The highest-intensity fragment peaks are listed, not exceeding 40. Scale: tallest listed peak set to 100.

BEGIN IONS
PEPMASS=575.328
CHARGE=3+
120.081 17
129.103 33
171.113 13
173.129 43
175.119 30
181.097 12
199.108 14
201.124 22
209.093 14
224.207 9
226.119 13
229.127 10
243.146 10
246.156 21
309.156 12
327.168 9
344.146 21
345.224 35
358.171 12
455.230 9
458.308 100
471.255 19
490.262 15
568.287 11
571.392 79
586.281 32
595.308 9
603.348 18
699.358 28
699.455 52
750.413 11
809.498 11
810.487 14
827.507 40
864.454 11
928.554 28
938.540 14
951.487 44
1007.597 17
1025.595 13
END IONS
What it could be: {"NKDLDLPTQQILVAR": "secure, 99%"}
Modifications: none; Theoretical neutral mass: 1722.9628 Da; Explained intensity: 68%; Bond coverage: 13 of 14; Protein: Protein SEY1 (SEY1, Q99287); Residues: 286-300; Species: Saccharomyces cerevisiae; Neutral mass: 1722.962 Da
Ions assigned:
y1 +R 175.119
y2 +A 246.156
y3 +V 345.224
y4 +L 458.308
y5 +I 571.392
y6 +Q 699.455
y7 +Q 827.507
y8 +T 928.554
b2 +NK 243.146
b3 +D 358.171
b4 +L 471.255
b5 +D 586.281
b6 +L 699.358
y2-17 229.127
y7-17 810.487
y9-18 1007.597
b2-17 226.119
b10-18^2+ 568.287
internal VA 171.113
internal PT-18 181.097
internal PT 199.108
internal PTQ-18 309.156
internal PTQ 327.168
internal DLD 344.146

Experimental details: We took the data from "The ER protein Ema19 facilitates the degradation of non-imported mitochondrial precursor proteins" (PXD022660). Organisms in this study: Chlamydomonas reinhardtii and Saccharomyces cerevisiae. Conditions of this sample: material: cell lysate; medium: full medium with 2% glucose; extract: GFP-Trap co-immunoprecipitation, on-bead tryptic digest. Proteolysis was carried out with trypsin. The instrument used was Q Exactive HF. Multiply charged fragments may be listed at their singly charged m/z, since the data were charge-deconvoluted.